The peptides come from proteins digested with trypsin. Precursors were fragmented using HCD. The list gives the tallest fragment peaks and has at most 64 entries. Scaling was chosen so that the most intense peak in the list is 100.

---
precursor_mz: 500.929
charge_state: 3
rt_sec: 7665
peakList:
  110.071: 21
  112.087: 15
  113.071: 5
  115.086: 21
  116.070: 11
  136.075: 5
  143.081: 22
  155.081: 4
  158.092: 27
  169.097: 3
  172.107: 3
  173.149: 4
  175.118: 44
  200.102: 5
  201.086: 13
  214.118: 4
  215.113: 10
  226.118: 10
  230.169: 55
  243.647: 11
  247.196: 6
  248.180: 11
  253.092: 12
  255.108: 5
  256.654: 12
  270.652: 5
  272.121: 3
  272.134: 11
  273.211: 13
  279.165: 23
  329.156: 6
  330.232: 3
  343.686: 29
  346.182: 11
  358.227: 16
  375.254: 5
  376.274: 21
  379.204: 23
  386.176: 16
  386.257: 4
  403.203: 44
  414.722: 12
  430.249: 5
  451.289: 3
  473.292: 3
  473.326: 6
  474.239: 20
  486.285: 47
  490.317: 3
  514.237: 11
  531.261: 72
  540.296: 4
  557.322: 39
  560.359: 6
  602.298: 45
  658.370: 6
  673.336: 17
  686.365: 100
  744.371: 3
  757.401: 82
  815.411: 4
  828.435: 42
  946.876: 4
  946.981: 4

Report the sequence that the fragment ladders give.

The precursor ion (m/z 500.929, charge 3+) has a neutral mass of 1499.765 Da.

With water plus a proton (19.018) as the starting point, the y ladder from the C-terminus reads:
y1 175.118: +156.100 = R
y? 346.182: +171.064 = a gap that may be G + N (this step gives no order)
y? 403.203: +57.021 = G
y? 474.239: +71.036 = A
y? 531.261: +57.022 = G
y? 602.298: +71.037 = A
y? 673.336: +71.038 = A
y? 744.371: +71.035 = A
y? 815.411: +71.040 = A
Step from the last y ion to MH+: 685.36 = residues left unassigned

b ions, from the N-terminus, starting at a proton (1.007):
b1 358.227: +357.220 = Q with the terminal +229.16
b2 486.285: +128.058 = Q
b3 557.322: +71.037 = A
b4 686.365: +129.043 = E
b5 757.401: +71.036 = A
b6 828.435: +71.034 = A

Partial sequence: (tmt)-QQAEAAAAGAG[gap 171.064]R.

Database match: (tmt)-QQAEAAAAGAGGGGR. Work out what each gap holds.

171.064: GGG, 171.064 by calculation
The peptide's calculated mass is 1499.764 Da.

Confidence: secure
Peak identities:
ion	m/z
y(1) +R	175.118
y(4) +GGG	346.182
y(5) +G	403.203
y(6) +A	474.239
y(7) +G	531.261
y(8) +A	602.298
y(9) +A	673.336
y(10) +A	744.371
y(11) +A	815.411
b(1) +(tmt)-Q	358.227
b(2) +Q	486.285
b(3) +A	557.322
b(4) +E	686.365
b(5) +A	757.401
b(6) +A	828.435
y(1)-NH3	158.092
y(2)-NH3	215.113
y(3)-NH3	272.134
y(4)-NH3	329.156
y(5)-NH3	386.176
y(7)-NH3	514.237
b(3)-NH3	540.296
a(1)	330.232
a(4)	658.370
AA-CO internal	115.086
AA internal	143.081
QA-CO internal	172.107
QA internal	200.102
AE internal	201.086
AAA internal	214.118
AEA internal	272.121
R-NH3 immonium	112.087
intact tag	230.169